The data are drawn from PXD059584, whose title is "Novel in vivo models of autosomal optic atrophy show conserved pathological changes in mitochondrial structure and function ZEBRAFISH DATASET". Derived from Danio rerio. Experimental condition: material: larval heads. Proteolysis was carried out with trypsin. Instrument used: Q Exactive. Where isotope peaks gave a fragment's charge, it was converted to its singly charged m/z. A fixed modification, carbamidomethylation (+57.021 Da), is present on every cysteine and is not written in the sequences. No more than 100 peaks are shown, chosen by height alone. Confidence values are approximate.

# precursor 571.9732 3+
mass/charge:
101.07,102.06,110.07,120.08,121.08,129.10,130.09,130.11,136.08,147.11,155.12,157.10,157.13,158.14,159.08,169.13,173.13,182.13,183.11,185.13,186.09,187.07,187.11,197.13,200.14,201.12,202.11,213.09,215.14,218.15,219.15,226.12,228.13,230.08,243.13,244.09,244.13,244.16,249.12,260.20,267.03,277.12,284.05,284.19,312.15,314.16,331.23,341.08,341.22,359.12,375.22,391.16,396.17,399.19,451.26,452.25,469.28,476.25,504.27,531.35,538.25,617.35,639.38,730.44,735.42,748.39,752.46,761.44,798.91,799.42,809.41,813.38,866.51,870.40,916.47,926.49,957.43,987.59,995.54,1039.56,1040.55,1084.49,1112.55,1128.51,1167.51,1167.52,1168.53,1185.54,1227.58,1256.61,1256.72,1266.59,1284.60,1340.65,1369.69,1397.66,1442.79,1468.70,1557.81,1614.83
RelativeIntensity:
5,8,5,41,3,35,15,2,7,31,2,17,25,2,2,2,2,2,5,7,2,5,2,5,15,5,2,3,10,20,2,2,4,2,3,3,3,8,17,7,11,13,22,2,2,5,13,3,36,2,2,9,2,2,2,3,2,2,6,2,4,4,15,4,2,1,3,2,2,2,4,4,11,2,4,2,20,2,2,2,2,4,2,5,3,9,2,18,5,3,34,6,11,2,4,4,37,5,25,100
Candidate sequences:
#1 VGDGEPRELTETVLAK (prob. 0.99)
PTMs: none | Elemental formula: C73H124N20O27 | Monoisotopic mass: 1712.8945 Da | Error: +1.9 ppm | Protein's organism: Danio rerio | Measured neutral mass: 1712.898 Da | Order not shown by the fragments: G4-E5, P6-L9, T10-E11
Fragment annotation:
- y15, 1614.83
- y13, 1442.79
- a2, 129.10
- y11, 1256.72
- y1, 147.11
- y14, 1557.81
- LA-CO internal, 157.13
- y2, 218.15
- b2, 157.10
- y2-H2O, 200.14
- y1-NH3, 130.09
- y3, 331.23
- b12, 1284.60
- LT internal, 215.14
- Imm-E, 102.06
- LA internal, 185.13
- b12-H2O, 1266.59
- LT-H2O internal, 197.13
- y2-NH3, 201.12
- GE internal, 187.07
- EL internal, 243.13
- a12, 1256.61
- a3, 244.13
- y15-H2O++, 798.91
- LA-CO internal isotope, 158.14
- GE-CO internal, 159.08
- y2 isotope, 219.15
- GDG internal, 230.08
- a2 isotope, 130.11
- GDGE internal, 359.12
- y15-H2O++ isotope, 799.42
- y7, 761.44
- y5, 531.35